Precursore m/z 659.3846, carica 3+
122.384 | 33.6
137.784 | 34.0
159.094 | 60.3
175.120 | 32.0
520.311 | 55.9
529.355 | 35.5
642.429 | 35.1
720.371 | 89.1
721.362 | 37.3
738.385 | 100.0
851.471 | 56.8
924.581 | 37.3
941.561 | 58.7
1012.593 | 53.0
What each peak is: 175.120 y(1) | 529.355 y(5) | 642.429 y(6) | 941.561 y(9) | 1012.593 y(10) | 520.311 b(2) | 738.385 b(4) | 851.471 b(5) | 720.371 b(4)-H2O | 721.362 b(4)-NH3
Best match: (tmtpro)-NTMSLLAANNLLAGLR - confident
Modified residues: a TMTpro tag on the N-terminus | Precursor mass error: +5.6 ppm | Cleavages seen: 8 of 15 | Protein: Glyoxylate reductase/hydroxypyruvate reductase (Grhpr, Q91Z53) | Protein positions: 303-318 | Measured neutral mass: 1975.132 Da | Order not fixed by the main ion series: N1-T2, M3-S4, A8-N10, L12-L15

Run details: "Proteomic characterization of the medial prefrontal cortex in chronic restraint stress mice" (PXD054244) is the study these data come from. This one is from Mus musculus. Sample conditions: material: medial prefrontal cortex. Protein cleavage by trypsin. For these measurements the instrument was Orbitrap Fusion Lumos.